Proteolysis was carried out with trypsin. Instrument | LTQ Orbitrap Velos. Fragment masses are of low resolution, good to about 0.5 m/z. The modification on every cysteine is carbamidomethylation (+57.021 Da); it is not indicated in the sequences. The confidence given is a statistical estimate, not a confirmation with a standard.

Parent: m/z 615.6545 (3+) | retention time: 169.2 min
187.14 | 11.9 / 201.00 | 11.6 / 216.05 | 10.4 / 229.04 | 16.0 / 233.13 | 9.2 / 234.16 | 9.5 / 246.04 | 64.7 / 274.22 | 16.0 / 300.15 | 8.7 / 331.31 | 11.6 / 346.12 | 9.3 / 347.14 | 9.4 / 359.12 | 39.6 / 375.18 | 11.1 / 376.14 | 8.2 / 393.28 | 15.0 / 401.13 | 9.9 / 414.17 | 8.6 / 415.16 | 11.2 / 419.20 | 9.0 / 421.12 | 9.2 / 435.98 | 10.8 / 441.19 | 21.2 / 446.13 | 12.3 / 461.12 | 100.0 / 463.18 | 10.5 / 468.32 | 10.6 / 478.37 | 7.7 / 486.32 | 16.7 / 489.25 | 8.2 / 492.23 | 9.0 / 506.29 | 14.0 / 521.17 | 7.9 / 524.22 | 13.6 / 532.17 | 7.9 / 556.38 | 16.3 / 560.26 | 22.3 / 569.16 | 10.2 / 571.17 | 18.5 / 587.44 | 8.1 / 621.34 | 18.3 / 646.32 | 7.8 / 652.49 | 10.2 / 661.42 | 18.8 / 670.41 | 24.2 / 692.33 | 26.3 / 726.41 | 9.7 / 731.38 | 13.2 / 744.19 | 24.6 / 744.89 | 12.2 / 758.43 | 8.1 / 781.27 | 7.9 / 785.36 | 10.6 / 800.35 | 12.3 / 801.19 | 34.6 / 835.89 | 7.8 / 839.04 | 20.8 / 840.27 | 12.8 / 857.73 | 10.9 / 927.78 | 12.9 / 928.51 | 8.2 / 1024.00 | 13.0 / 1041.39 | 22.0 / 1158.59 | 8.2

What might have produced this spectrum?
MNLFQAVNSGLDHALSK (confidence 0.99)

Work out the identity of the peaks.
216.05 -> y2-H2O, 229.04 -> b2-NH3, 234.16 -> y2, 246.04 -> b2, 347.14 -> y3, 359.12 -> b3, 421.12 -> y8^2+, 478.37 -> a4, 489.25 -> b4-NH3, 506.29 -> b4, 521.17 -> y10^2+, 532.17 -> b10^2+, 571.17 -> y11^2+, 670.41 -> y6 or y13^2+, 744.19 -> y14^2+, 800.35 -> y15^2+, 857.73 -> y16^2+, 1041.39 -> y10

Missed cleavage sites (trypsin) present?
None were missed.